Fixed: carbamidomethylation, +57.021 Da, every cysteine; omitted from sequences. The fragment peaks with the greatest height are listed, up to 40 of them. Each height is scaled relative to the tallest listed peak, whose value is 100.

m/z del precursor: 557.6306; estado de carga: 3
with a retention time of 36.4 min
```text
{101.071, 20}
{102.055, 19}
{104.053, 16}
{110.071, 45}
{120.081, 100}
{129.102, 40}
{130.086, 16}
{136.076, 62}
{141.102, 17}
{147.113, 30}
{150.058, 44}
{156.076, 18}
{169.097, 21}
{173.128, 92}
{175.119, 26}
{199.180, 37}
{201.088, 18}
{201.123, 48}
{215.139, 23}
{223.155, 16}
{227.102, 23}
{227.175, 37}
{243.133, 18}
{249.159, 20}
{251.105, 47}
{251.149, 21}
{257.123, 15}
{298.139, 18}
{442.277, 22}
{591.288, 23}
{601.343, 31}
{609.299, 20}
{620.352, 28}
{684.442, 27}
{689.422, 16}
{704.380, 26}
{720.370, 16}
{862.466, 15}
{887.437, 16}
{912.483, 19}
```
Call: HEAALSPEFTTVQLK (low)
Precursor neutral mass: 1669.870 Da
Marked peaks:
- Imm-Q, 101.071
- Imm-E, 102.055
- Imm-H, 110.071
- Imm-F, 120.081
- y1-H2O, 129.102
- y1-NH3, 130.086
- y1, 147.113
- b6-H2O, 591.288
- b6, 609.299
- y6, 689.422

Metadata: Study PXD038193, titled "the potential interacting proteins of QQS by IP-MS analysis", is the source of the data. In terms of species, the sample is from Arabidopsis thaliana. Proteolytic enzyme: trypsin. The spectra come from LTQ, and fragmentation was by HCD.